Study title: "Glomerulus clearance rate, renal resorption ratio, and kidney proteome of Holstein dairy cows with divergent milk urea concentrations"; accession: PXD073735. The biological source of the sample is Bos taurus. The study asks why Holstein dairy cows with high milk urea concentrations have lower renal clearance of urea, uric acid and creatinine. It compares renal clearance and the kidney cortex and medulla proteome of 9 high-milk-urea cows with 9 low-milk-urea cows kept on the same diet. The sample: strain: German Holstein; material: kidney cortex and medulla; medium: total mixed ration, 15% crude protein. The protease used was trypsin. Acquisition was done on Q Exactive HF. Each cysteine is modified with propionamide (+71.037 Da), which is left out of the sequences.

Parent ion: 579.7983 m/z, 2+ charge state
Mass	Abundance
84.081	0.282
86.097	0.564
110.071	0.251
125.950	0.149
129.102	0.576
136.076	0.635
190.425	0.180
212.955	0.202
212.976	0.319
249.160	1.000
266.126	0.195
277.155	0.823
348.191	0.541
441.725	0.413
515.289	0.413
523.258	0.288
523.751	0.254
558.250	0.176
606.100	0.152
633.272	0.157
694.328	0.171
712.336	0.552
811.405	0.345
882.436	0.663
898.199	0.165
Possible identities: {"LYAVHQEGNK": "90%"}
Share of listed intensity explained: 79%
Bond coverage: 4 of 9
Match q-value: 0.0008
Precursor neutral mass: 1157.582 Da
Peaks accounted for: 84.081 is imm K-17 | 86.097 is imm L/I | 110.071 is imm H | 129.102 is y1-18 | 136.076 is imm Y | 249.160 is a2 | 266.126 is int(HQ) | 277.155 is b2 | 348.191 is b3 | 441.725 is y8^2 | 523.258 is y9^2 | 558.250 is y5-17 | 694.328 is y6-18 | 712.336 is y6 | 811.405 is y7 | 882.436 is y8